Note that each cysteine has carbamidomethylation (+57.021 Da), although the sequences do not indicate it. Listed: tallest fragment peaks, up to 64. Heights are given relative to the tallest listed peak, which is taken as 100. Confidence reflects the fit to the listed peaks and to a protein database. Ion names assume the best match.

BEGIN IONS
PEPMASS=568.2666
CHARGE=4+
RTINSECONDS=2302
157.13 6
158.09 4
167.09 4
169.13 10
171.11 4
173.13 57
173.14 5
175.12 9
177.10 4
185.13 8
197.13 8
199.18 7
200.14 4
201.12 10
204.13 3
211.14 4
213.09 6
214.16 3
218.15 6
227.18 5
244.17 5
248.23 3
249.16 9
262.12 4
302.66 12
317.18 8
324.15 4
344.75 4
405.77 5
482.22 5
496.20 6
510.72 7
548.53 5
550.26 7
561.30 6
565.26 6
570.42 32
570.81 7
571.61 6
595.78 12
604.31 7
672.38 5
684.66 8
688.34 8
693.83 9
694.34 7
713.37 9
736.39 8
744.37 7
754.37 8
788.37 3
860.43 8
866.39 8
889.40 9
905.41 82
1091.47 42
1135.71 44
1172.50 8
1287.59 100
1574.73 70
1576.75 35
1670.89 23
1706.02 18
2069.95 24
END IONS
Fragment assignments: y_1+ = 175.12, y_5+ = 604.31, y_5++ = 302.66, y_8+ = 905.41, y_9++ = 510.72, y_10+ = 1091.47, y_11++ = 595.78, y_12+ = 1287.59, y_13++ = 693.83, y_14++ = 744.37, y_15+ = 1574.73, y_19+ = 2069.95, b_2+ = 201.12, y_1-NH3+ = 158.09, b_8-H2O+ = 866.39, b_17-H2O++ = 889.40, a_2+ = 173.13, VP-CO internal = 169.13, IG internal = 171.11, VP internal = 197.13, WH internal = 324.15, GDWH internal = 496.20
Peptide: SIGDWHSTVPVADGEDERSGR
Confidence: 0.99
Theoretical neutral mass: 2269.0360 Da
Intensity explained: 57%
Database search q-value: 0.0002
Protein: phosphoadenylyl-sulfate reductase (thioredoxin) (MET16, Q5A0Z0)
Position in protein: 209-229
Organism: Candida albicans
Neutral mass: 2269.037 Da

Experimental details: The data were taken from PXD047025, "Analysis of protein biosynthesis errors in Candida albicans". Source organism: Candida albicans. Experimental condition: strain: T0; genotype: wild type; material: cells; medium: YPD; time: exponential phase (OD 1.0-1.5). Proteolysis: trypsin. MS used: Q Exactive.